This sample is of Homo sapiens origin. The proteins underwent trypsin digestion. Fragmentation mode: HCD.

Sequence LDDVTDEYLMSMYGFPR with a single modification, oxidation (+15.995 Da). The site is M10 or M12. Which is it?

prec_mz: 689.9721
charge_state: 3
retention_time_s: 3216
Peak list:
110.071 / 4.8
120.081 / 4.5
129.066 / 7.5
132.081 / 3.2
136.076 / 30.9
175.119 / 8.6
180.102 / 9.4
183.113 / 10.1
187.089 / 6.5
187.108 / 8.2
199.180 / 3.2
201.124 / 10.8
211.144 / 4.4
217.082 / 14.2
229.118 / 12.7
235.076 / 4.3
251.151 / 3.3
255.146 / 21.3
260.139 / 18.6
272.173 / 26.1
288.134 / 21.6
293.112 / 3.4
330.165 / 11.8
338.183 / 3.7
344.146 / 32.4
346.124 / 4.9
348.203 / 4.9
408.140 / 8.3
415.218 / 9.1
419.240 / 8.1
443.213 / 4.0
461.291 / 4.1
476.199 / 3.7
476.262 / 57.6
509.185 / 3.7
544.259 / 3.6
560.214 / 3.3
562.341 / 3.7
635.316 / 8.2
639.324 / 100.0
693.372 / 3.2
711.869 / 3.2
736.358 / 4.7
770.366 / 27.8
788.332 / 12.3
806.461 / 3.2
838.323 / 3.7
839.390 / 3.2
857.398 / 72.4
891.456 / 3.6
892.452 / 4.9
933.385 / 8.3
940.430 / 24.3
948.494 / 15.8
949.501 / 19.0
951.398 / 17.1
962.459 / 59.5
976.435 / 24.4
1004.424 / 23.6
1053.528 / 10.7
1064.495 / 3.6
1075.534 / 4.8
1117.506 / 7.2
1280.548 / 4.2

Modified at M10: LDDVTDEYLM(ox)SMYGFPR. Fits M10, not M12: y6 at 770.366 and y7 at 857.398.

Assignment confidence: secure, 99%
Fragment matches: 639.324 y5 | 857.398 y7 | 476.262 y4 | 344.146 b3 | 136.076 Y immonium | 770.366 y6 | 272.173 y2 | 940.430 y8-CH4SO | 1004.424 y8 | 255.146 y2-NH3 | 951.398 b8 | 217.082 int. TD | 229.118 b2 | 788.332 b7 | 201.124 a2 | 415.218 a4 | 175.119 y1 | 933.385 b8-H2O | 408.140 int. DEY | 419.240 y3 | 1117.506 y9 | 346.124 int. TDE | 120.081 F immonium | 235.076 int. M(ox)S | 1280.548 b11-H2O | 443.213 b4 | 509.185 int. TDEY | 544.259 b5 | 293.112 int. EY | 839.390 y7-H2O